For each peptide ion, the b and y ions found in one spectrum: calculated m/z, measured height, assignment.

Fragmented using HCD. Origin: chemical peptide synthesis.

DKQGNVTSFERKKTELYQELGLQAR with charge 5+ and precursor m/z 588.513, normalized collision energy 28
(175.12, 40) (y1)
(244.13, 80) (b2)
(244.15, 30) (y4++)
(246.16, 80) (y2)
(272.13, 10) (b5++)
(272.66, 30) (y5++)
(321.66, 10) (b6++)
(329.21, 40) (y6++)
(372.19, 80) (b3)
(374.21, 310) (y3)
(487.30, 140) (y4)
(539.29, 20) (y9++)
(543.25, 60) (b5)
(544.32, 999) (y5)
(621.33, 20) (b16+++)
(642.32, 40) (b6)
(657.40, 130) (y6)
(675.68, 100) (b17+++)
(718.37, 220) (b18+++)
(732.73, 20) (y18+++)
(761.39, 629) (b19+++)
(766.41, 10) (y19+++)
(786.45, 50) (y7)
(799.08, 40) (b20+++)
(818.09, 110) (b21+++)
(1013.02, 20) (b17++)

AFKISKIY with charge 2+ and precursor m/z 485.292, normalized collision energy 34
(182.08, 999) (y1)
(219.11, 260) (b2)
(295.17, 380) (y2)
(338.21, 40) (b6++)
(347.21, 240) (b3)
(376.24, 689) (y6++)
(394.76, 190) (b7++)
(423.26, 290) (y3)
(449.77, 200) (y7++)
(460.29, 729) (b4)
(510.29, 589) (y4)
(547.32, 260) (b5)
(623.38, 639) (y5)
(675.42, 390) (b6)
(751.47, 759) (y6)
(788.50, 210) (b7)

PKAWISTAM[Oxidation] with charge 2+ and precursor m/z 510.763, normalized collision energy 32
(166.05, 999) (y1)
(226.15, 150) (b2)
(237.09, 420) (y2)
(297.19, 90) (b3)
(338.14, 60) (y3)
(425.17, 110) (y4)
(483.27, 100) (b4)
(538.25, 20) (y5)
(596.36, 150) (b5)
(683.39, 40) (b6)
(784.44, 50) (b7)
(855.47, 100) (b8)
(923.47, 10) (y8)

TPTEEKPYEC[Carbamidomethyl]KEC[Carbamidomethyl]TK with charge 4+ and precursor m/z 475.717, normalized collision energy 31
(147.11, 190) (y1)
(199.11, 300) (b2)
(248.16, 70) (y2)
(405.51, 380) (y9+++)
(408.19, 140) (y3)
(413.18, 290) (y6++)
(429.20, 80) (b4)
(448.21, 30) (y10+++)
(455.21, 20) (b11+++)
(473.73, 20) (b8++)
(477.70, 30) (y7++)
(491.22, 60) (y11+++)
(534.24, 80) (y12+++)
(537.23, 240) (y4)
(538.25, 70) (b9++)
(558.24, 70) (b5)
(559.24, 240) (y8++)
(567.92, 749) (y13+++)
(600.27, 999) (y14+++)
(607.76, 909) (y9++)
(618.27, 50) (b10++)
(671.81, 210) (y10++)
(686.34, 20) (b6)
(736.33, 260) (y11++)
(800.85, 260) (y12++)
(825.36, 180) (y6)
(851.38, 340) (y13++)
(954.40, 90) (y7)
(1117.47, 50) (y8)
(1214.52, 220) (y9)

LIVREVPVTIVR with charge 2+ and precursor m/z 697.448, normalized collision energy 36
(175.12, 999) (y1)
(227.18, 545) (b2)
(404.26, 182) (b7++)
(482.34, 182) (b4)
(504.32, 91) (b9++)
(584.36, 91) (y10++)
(611.39, 182) (b5)
(684.44, 908) (y6)
(710.46, 363) (b6)
(783.51, 363) (y7)
(906.58, 272) (b8)
(912.55, 545) (y8)
(1007.62, 454) (b9)
(1120.71, 272) (b10)
(1219.78, 182) (b11)

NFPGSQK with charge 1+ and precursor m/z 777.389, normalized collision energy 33
(147.11, 20) (y1)
(262.12, 50) (b2)
(275.17, 40) (y2)
(359.17, 30) (b3)
(362.20, 100) (y3)
(419.22, 70) (y4)
(516.28, 999) (y5)
(663.35, 90) (y6)

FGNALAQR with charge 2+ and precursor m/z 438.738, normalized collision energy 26
(175.12, 120) (y1)
(205.10, 400) (b2)
(279.67, 10) (y5++)
(303.18, 150) (y2)
(319.14, 430) (b3)
(336.69, 50) (y6++)
(374.21, 909) (y3)
(390.18, 220) (b4)
(487.30, 999) (y4)
(503.26, 50) (b5)
(558.34, 569) (y5)
(574.30, 10) (b6)
(672.38, 629) (y6)
(729.40, 859) (y7)

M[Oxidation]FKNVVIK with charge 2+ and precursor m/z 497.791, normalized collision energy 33
(147.11, 999) (y1)
(260.20, 500) (y2)
(295.11, 90) (b2)
(318.66, 20) (b5++)
(350.74, 40) (y6++)
(359.27, 90) (y3)
(423.21, 60) (b3)
(424.27, 130) (y7++)
(458.33, 30) (y4)
(537.25, 140) (b4)
(636.32, 599) (b5)
(700.47, 330) (y6)
(735.39, 410) (b6)
(847.54, 60) (y7)
(848.47, 70) (b7)